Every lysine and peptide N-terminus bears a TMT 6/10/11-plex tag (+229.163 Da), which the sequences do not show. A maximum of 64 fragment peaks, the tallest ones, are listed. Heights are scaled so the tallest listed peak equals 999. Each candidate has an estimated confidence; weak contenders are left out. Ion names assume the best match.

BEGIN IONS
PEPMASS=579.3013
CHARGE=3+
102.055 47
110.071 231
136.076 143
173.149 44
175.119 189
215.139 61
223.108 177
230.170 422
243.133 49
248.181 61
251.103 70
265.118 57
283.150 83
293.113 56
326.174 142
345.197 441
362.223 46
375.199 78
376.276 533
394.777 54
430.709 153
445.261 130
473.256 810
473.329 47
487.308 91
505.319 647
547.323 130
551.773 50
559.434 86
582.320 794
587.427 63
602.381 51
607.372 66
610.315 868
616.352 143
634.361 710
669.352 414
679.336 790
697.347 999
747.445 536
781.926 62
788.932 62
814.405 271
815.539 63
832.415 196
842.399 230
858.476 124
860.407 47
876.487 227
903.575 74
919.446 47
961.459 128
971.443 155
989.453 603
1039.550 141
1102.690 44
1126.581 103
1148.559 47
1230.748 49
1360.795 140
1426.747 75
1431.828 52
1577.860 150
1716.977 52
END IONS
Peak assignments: 697.347 (b4), 610.315 (b3), 473.256 (b2), 582.320 (a3), 679.336 (b4-H2O), 634.361 (y3), 505.319 (y2), 989.453 (b6), 747.445 (y4), 376.276 (y1), 345.197 (b1), 230.170 (intact tag), 669.352 (a4), 110.071 (Imm-H), 842.399 (b5-H2O), 876.487 (y5), 832.415 (a5), 223.108 (internal SY-CO), 971.443 (b6-H2O), 430.709 (b5²⁺), 136.076 (Imm-Y), 616.352 (y3-H2O), 1039.550 (y6), 445.261 (a2), 961.459 (a6), 858.476 (y5-H2O), 1126.581 (y7), 487.308 (y2-H2O), 251.103 (internal SY), 215.139 (internal EL-CO), 265.118 (internal YE-CO), 293.113 (internal YE), 551.773 (b7²⁺), 243.133 (internal EL), 860.407 (b5), 102.055 (Imm-E)
What it could be:
1) DQHSYELEEK [99%]
Calculated mass: 1734.8830 Da | Bond coverage: 9 of 9 | Protein: Atlastin GTPase 3 (ATL3, A0A8C0RFK5) | Protein's organism: Canis lupus | Observed mass: 1734.882 Da | Order not fixed by the main ion series: none

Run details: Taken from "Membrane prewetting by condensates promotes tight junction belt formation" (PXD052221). Species of origin: Canis lupus familiaris. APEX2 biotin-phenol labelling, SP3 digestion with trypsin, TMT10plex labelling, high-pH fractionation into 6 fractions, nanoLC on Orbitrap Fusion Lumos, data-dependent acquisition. Sample details: strain: MDCK-II. enzyme=trypsin. The mass spectrometer was Orbitrap Fusion Lumos.